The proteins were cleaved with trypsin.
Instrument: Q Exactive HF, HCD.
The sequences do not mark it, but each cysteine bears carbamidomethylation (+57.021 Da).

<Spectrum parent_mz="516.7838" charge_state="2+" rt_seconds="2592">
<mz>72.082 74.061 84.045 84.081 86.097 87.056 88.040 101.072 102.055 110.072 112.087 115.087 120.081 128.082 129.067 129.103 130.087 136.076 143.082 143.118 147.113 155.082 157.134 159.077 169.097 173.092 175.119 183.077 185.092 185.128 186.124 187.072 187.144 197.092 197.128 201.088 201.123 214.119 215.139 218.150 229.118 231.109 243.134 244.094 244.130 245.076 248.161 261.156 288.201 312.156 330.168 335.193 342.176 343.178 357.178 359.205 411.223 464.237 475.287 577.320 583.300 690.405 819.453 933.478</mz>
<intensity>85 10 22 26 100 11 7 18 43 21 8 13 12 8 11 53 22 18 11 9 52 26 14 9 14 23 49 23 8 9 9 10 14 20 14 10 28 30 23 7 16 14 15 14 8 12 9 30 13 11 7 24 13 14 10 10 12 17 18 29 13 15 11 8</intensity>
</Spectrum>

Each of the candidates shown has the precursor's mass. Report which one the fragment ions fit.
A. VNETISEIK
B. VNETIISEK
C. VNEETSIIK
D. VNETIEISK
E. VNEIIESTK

VNEIIESTK, candidate E.

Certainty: almost certain
Assigned peaks:
| m/z | ion |
|---|---|
| 86.097 | Imm-L/I |
| 72.082 | Imm-V |
| 129.103 | y1-H2O |
| 147.113 | y1 |
| 102.055 | Imm-E |
| 214.119 | b2 |
| 577.320 | y5 |
| 84.081 | Imm-K-NH3 |
| 335.193 | y3 |
| 84.045 | Imm-E-H2O |
| 130.087 | y1-NH3 |
| 197.092 | b2-NH3 |
| 464.237 | y4 |
| 690.405 | y6 |
| 87.056 | Imm-N |
| 312.156 | internal IES-H2O |
| 819.453 | y7 |
| 357.178 | internal NEI |
| 74.061 | Imm-T |
| 186.124 | a2 |
| 248.161 | y2 |
| 330.168 | internal IES |